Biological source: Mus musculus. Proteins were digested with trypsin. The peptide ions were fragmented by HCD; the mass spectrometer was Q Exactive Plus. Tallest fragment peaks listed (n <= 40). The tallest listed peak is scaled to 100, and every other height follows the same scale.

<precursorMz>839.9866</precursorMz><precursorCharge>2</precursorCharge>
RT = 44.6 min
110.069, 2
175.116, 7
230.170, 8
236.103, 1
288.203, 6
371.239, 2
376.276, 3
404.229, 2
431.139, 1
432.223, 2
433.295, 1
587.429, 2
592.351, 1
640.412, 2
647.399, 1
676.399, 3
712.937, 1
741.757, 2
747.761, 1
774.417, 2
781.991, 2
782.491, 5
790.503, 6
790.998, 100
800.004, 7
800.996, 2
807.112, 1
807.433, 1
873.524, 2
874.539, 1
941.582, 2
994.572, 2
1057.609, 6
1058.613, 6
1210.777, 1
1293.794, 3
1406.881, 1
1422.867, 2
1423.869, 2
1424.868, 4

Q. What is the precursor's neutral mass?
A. The value is 1677.959 Da, the product of (m/z − 1.00728) and 2.

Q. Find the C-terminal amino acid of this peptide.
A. That is arginine (R).

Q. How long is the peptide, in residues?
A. The peptide is 11 residues long.

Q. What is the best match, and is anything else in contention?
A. [TMT6plex]-K[TMT6plex]GPAEGVLT[Phospho]LR, 99%

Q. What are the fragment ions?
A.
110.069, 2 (?)
175.116, 7 (y1)
230.170, 8 (tag ion)
236.103, 1 (?)
288.203, 6 (y2)
371.239, 2 (y3-H3PO4)
376.276, 3 (?)
404.229, 2 (?)
431.139, 1 (?)
432.223, 2 (?)
433.295, 1 (?)
587.429, 2 (b1)
592.351, 1 (?)
640.412, 2 (y6-H3PO4)
647.399, 1 (b9-H3PO4++)
676.399, 3 (?)
712.937, 1 (?)
741.757, 2 (?)
747.761, 1 (?)
774.417, 2 (?)
781.991, 2 (?)
782.491, 5 (?)
790.503, 6 (?)
790.998, 100 (prec-H3PO4++)
800.004, 7 (?)
800.996, 2 (?)
807.112, 1 (?)
807.433, 1 (?)
873.524, 2 (?)
874.539, 1 (?)
941.582, 2 (b5)
994.572, 2 (y10-H3PO4)
1057.609, 6 (?)
1058.613, 6 (?)
1210.777, 1 (?)
1293.794, 3 (b9-H3PO4)
1406.881, 1 (b10-H3PO4)
1422.867, 2 (?)
1423.869, 2 (?)
1424.868, 4 (?)

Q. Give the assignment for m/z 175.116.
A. The annotation at m/z 175.116 is y1, which stands for the last residue (R), charge 1+.

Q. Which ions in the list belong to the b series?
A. b1 and b5.

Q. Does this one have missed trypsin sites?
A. 1, namely after K1.

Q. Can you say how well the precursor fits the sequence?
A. Theoretical m/z = 839.9865, thus error = +0.1 ppm.